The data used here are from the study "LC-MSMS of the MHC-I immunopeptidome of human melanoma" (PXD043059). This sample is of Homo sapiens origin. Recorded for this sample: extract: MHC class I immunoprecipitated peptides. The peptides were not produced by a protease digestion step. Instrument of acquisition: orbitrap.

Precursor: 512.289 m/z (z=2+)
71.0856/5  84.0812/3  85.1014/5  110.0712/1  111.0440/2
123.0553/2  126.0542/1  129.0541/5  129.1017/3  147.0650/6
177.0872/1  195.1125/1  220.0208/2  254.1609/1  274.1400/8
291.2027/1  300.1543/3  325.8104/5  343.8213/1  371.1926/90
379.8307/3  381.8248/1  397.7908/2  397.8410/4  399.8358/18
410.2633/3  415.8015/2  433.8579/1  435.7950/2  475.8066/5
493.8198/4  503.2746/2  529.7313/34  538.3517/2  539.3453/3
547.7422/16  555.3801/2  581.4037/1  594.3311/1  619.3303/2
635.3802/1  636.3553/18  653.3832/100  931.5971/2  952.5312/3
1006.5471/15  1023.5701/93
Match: RPRKDPPSA (prob. 99%)
PTMs: none; Chemical formula: C43H74N16O13; Theoretical neutral mass: 1022.5621 Da; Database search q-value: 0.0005; Source protein: Protein cramped-like (CRAMP1, Q96RY5); Protein positions: 93-101; Protein's organism: Homo sapiens; Order not fixed by the main ion series: R1-P2, S8-A9
Annotation:
71.0856/5[none]  84.0812/3[immonium K-NH3]  85.1014/5[none]  110.0712/1[none]  111.0440/2[none]
123.0553/2[none]  126.0542/1[none]  129.0541/5[none]  129.1017/3[none]  147.0650/6[none]
177.0872/1[y2]  195.1125/1[int PP]  220.0208/2[none]  254.1609/1[b2]  274.1400/8[y3]
291.2027/1[none]  300.1543/3[none]  325.8104/5[none]  343.8213/1[none]  371.1926/90[y4]
379.8307/3[none]  381.8248/1[none]  397.7908/2[none]  397.8410/4[none]  399.8358/18[none]
410.2633/3[b3]  415.8015/2[none]  433.8579/1[none]  435.7950/2[none]  475.8066/5[none]
493.8198/4[none]  503.2746/2[none]  529.7313/34[none]  538.3517/2[b4]  539.3453/3[none]
547.7422/16[none]  555.3801/2[none]  581.4037/1[none]  594.3311/1[none]  619.3303/2[none]
635.3802/1[b5-H2O]  636.3553/18[b5-NH3]  653.3832/100[b5]  931.5971/2[none]  952.5312/3[none]
1006.5471/15[none]  1023.5701/93[parent]